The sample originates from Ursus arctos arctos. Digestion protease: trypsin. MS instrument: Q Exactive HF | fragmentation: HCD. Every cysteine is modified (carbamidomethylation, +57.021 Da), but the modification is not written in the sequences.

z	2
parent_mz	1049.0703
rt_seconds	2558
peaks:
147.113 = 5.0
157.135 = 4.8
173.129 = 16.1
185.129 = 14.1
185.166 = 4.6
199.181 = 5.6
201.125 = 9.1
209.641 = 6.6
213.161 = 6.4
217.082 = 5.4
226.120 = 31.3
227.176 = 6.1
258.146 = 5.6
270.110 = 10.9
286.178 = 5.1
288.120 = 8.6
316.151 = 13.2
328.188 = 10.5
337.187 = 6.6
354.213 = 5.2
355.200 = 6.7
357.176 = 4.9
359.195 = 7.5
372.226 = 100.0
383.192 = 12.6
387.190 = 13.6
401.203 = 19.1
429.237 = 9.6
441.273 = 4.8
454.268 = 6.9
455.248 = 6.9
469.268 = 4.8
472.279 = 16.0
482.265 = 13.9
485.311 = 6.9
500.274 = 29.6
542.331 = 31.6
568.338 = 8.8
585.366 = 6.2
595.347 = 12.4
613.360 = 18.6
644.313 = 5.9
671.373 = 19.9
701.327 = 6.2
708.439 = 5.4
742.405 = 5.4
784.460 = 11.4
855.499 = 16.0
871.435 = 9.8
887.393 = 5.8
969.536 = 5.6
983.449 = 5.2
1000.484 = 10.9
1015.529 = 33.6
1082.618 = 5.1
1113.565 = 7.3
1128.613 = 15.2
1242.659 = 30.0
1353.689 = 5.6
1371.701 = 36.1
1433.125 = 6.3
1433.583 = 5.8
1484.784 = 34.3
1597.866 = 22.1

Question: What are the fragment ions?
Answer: y1 147.113, a2 157.135, b2 185.129, internal VL-CO 185.166, internal LL-CO 199.181, internal VL 213.161, internal TD 217.082, internal PQ 226.120, internal LL 227.176, y2-NH3 258.146, internal ATD-H2O 270.110, b3 286.178, internal ATD 288.120, internal TDV 316.151, internal DVL 328.188, y3-H2O 354.213, y3-NH3 355.200, internal LEN 357.176, y3 372.226, b4-H2O 383.192, internal ATDV 387.190, b4 401.203, internal TDVL 429.237, internal DVLL 441.273, a5 472.279, b5-H2O 482.265, y4 485.311, b5 500.274, y5 542.331, a6 585.366, b6-H2O 595.347, b6 613.360, y6 671.373, b7-H2O 708.439, y7 784.460, b9 969.536, y9 1015.529, b10 1082.618, y10 1128.613, y12-H2O 1353.689, y12 1371.701, y13 1484.784, y14 1597.866

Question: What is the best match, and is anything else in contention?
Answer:
1) LATDVLLENICALEGLPQK | near certain

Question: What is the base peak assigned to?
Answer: Identity of m/z 372.226: y3 - the last 3 residues (PQK), charge 1+.